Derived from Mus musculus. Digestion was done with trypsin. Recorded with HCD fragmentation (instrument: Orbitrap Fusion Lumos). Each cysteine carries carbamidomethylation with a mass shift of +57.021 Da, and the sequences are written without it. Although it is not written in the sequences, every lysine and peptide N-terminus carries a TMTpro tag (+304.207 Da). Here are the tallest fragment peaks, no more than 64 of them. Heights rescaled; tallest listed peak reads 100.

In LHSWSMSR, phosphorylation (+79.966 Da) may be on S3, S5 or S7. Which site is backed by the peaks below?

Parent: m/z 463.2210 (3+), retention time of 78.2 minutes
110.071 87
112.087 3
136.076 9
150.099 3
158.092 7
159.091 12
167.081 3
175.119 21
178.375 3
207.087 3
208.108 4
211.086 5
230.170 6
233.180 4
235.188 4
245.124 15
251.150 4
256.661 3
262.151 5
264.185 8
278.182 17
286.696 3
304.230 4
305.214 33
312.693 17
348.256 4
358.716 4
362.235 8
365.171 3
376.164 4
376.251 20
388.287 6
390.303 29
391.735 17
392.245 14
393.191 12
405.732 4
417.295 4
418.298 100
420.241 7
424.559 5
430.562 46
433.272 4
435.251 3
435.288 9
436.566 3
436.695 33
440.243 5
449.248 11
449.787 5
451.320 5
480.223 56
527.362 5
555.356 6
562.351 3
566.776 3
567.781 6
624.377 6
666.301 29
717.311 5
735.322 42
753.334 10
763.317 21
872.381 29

S3 carries the modification: LHS[+79.9663]WSMSR. S3 fits y4 at 480.223 and y5 at 666.301; the alternative, S5, fails to. Putting the modification on S3 matches y3 at 393.191, y4 at 480.223 and y5 at 666.301; putting it on S7 does not.

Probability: 99%
Interpreted peaks:
H immonium 110.07
R-NH3 immonium 112.09
y1-NH3 158.09
W immonium 159.09
y1 175.12
y2-NH3 245.12
y2 262.15
b2++ 278.18
whole tag 305.21
b3-H3PO4++ 312.69
y3-NH3 376.16
a1 390.30
y3 393.19
b4-H3PO4++ 405.73
b1 418.30
precursor-H3PO4+++ 430.56
y7-H3PO4++ 436.70
b5-H3PO4++ 449.25
y4 480.22
a2 527.36
b2 555.36
b3-H3PO4 624.38
y5 666.30
y6-H3PO4 735.32
y7-H3PO4 872.38